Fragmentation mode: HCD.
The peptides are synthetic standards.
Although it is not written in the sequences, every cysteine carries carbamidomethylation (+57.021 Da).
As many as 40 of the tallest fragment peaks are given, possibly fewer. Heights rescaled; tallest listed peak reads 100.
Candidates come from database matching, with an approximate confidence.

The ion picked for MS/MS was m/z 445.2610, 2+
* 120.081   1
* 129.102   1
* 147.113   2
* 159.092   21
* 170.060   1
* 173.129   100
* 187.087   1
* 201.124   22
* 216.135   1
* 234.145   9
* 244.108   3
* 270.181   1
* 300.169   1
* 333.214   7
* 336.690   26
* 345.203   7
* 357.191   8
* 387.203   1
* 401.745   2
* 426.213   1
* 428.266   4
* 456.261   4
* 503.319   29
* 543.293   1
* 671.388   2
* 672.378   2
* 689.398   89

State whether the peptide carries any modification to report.
No.

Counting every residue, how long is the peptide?
A total of 8 residues.

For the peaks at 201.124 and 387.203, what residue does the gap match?
Peak-to-peak difference 186.079; matches tryptophan (W), residue mass 186.079.

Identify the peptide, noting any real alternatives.
1. SLWGLVSK: near certain, 99%

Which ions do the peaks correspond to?
129.102 is y1-H2O; 147.113 is y1; 159.092 is immonium W; 173.129 is a2; 201.124 is b2; 216.135 is y2-H2O; 234.145 is y2; 244.108 is WG internal; 270.181 is GLV internal; 300.169 is LW internal; 333.214 is y3; 336.690 is y6-NH3 2+; 345.203 is y6 2+; 357.191 is LWG internal; 387.203 is b3; 401.745 is y7 2+; 426.213 is b4-H2O; 456.261 is WGLV internal; 503.319 is y5; 671.388 is y6-H2O; 672.378 is y6-NH3; 689.398 is y6